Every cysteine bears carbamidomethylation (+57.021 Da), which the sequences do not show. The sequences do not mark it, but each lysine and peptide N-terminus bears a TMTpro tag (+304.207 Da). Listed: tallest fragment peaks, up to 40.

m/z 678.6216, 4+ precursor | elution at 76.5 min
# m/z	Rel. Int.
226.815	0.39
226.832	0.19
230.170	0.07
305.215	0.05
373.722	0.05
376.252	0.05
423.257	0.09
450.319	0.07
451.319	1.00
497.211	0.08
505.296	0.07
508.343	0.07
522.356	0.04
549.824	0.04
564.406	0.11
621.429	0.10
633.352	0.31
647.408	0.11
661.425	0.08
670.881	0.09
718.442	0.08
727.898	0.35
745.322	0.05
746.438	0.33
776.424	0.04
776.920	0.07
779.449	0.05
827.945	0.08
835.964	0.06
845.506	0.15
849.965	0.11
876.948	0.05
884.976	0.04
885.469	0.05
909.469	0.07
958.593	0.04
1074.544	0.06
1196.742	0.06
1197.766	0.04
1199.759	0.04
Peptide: AEAGIVISASHNPFYDNGIK
Conf.: 0.99
Mods: only the fixed ones; Theoretical neutral mass: 2710.4576 Da; Error: -0.1 ppm; Share of listed intensity explained: 62%; Bond coverage: 13 of 19; Order not shown by the fragments: A3-G4, S8-H11, Y15-N17
Ion assignments:
  451.319 y(1) +K
  564.406 y(2) +I
  621.429 y(3) +G
  376.252 b(1) +A
  505.296 b(2) +E
  633.352 b(4) +AG
  746.438 b(5) +I
  845.506 b(6) +V
  958.593 b(7) +I
  670.881 b(11)++
  727.898 b(12)++ +N
  776.424 b(13)++ +P
  849.965 b(14)++ +F
  1074.544 b(18)++
  718.442 y(4)-NH3
  305.215 intact tag
  776.920 b(13)++ isotope

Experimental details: Enzyme used for proteolysis: trypsin. Mass spectrometer used: Orbitrap Fusion Lumos.